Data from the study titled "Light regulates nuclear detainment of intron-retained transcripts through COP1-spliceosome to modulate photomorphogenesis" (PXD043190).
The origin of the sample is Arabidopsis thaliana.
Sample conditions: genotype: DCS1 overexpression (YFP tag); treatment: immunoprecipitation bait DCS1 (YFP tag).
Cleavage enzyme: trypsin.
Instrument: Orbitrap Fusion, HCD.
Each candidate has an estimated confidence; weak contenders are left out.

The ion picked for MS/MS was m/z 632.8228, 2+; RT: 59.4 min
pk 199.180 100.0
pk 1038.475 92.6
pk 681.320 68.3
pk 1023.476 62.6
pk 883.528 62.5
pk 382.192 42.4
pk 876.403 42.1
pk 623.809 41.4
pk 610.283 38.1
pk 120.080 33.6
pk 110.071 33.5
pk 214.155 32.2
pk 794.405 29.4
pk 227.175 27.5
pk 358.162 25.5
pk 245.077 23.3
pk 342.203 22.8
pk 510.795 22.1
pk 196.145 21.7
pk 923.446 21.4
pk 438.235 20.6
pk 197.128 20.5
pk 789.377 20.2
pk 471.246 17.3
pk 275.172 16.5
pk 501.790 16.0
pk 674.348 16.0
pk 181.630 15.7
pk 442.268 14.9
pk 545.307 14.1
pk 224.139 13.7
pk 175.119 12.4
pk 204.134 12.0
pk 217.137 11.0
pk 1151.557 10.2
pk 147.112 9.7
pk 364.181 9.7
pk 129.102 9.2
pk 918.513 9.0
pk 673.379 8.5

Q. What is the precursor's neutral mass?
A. 1263.631 Da. Working: subtract the proton mass 1.00728 from the m/z, then multiply by 2.

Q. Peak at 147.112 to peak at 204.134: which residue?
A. Subtraction gives 57.022, which matches the residue mass of glycine (G) (57.021).

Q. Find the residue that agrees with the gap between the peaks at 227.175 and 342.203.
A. The distance between the peaks is 115.028, which fits the residue mass of aspartate (D), 115.027.

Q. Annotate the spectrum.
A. y1-H2O+ (129.102), y1+ (147.112), a2+ (199.180), y2+ (204.134), b2+ (227.175), internal DE (245.077), y3+ (275.172), b3+ (342.203), internal IDE (358.162), y4+ (438.235), b4+ (471.246), y6+ (610.283), y7+ (681.320), y8+ (794.405), y9+ (923.446), y10+ (1038.475), y11+ (1151.557)

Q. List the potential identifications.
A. IIDEIAGDYAGK
Est. probability: 99%
Lower-ranked matches: none found

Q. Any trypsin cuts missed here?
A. No, none.

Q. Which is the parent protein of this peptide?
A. Thioredoxin M3, chloroplastic (GAT1, Q9SEU7), residues 105 to 116 (not unique: other genes encoding it, 2).

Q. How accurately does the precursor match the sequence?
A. Theory gives m/z 632.8246; the error is then -2.9 ppm.

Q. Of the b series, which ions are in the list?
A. b2, b3 and b4.